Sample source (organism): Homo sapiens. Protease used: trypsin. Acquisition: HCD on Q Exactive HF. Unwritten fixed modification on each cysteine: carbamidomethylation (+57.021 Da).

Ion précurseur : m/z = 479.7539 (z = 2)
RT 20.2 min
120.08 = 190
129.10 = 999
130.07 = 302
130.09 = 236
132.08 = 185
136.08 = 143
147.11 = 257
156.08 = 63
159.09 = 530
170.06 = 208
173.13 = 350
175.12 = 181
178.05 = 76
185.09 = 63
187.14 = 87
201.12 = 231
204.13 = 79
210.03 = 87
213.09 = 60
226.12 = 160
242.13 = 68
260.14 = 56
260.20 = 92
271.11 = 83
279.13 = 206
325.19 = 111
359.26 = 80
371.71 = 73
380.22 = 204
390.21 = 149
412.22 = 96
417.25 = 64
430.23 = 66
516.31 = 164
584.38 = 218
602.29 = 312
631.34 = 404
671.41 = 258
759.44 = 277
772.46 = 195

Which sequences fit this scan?
DLKPDWGK
Probability correct: 0.98
Runners-up: none in contention

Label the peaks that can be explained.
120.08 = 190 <none>
129.10 = 999 <y1-18>
130.07 = 302 <none>
130.09 = 236 <y1-17>
132.08 = 185 <none>
136.08 = 143 <none>
147.11 = 257 <y1>
156.08 = 63 <none>
159.09 = 530 <immonium W>
170.06 = 208 <none>
173.13 = 350 <none>
175.12 = 181 <none>
178.05 = 76 <none>
185.09 = 63 <none>
187.14 = 87 <none>
201.12 = 231 <a2>
204.13 = 79 <y2>
210.03 = 87 <none>
213.09 = 60 <none>
226.12 = 160 <none>
242.13 = 68 <none>
260.14 = 56 <none>
260.20 = 92 <none>
271.11 = 83 <none>
279.13 = 206 <none>
325.19 = 111 <none>
359.26 = 80 <none>
371.71 = 73 <none>
380.22 = 204 <none>
390.21 = 149 <y3>
412.22 = 96 <none>
417.25 = 64 <none>
430.23 = 66 <none>
516.31 = 164 <none>
584.38 = 218 <none>
602.29 = 312 <y5>
631.34 = 404 <none>
671.41 = 258 <none>
759.44 = 277 <none>
772.46 = 195 <none>

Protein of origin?
Stress-induced-phosphoprotein 1 (STIP1, P31948), residues 66 to 73.

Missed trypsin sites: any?
No missed cleavages.

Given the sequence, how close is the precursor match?
The deviation from the calculated m/z of 479.7533 is +1.3 ppm.

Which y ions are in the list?
y1, y2, y3 and y5.